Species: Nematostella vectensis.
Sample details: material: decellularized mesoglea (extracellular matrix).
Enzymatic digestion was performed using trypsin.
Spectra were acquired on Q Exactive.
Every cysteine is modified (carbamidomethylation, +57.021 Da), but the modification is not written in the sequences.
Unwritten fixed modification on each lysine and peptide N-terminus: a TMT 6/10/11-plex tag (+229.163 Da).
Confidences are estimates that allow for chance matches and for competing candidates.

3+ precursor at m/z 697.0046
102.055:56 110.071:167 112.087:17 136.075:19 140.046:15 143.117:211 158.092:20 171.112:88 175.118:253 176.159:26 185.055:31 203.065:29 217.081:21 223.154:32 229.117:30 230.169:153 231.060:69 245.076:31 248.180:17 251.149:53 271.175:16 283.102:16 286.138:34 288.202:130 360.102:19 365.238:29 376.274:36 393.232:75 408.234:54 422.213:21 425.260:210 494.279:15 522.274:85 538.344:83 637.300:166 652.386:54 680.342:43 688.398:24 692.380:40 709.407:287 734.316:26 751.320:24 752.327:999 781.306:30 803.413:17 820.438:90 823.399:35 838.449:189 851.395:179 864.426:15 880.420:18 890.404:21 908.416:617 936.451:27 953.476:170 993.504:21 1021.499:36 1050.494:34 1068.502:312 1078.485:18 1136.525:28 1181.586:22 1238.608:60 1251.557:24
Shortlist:
* YEDDVGIDDEGNLHIR (secure)
Elemental formula: C86[13C]4H138N23[15N]O33; Calculated mass: 2087.9963 Da; Precursor error: -2.1 ppm; Matched intensity: 95%; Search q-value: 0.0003; Protein's organism: Nematostella vectensis
Peak identities:
102.055 → Imm-E
110.071 → Imm-H
112.087 → Imm-R-NH3
136.075 → Imm-Y
143.117 → internal GI-CO
158.092 → y1-NH3
171.112 → internal GI
175.118 → y1
203.065 → internal DD-CO
217.081 → internal ED-CO
223.154 → internal LH-CO
229.117 → internal ID
230.169 → intact tag
231.060 → internal DD
245.076 → internal ED
251.149 → internal LH
271.175 → y2-NH3
286.138 → internal GID
288.202 → y2
360.102 → internal EDD
365.238 → a1
393.232 → b1
408.234 → y3-NH3
422.213 → internal GNLH
425.260 → y3
494.279 → a2
522.274 → b2
538.344 → y4
637.300 → b3
652.386 → y5
692.380 → y6-NH3
709.407 → y6
734.316 → b4-H2O
752.327 → b4
820.438 → y7-H2O
823.399 → a5
838.449 → y7
851.395 → b5
880.420 → a6
890.404 → b6-H2O
908.416 → b6
936.451 → y8-NH3
953.476 → y8
993.504 → a7
1021.499 → b7
1050.494 → y9-H2O
1068.502 → y9
1136.525 → b8
1181.586 → y10
1238.608 → y11
1251.557 → b9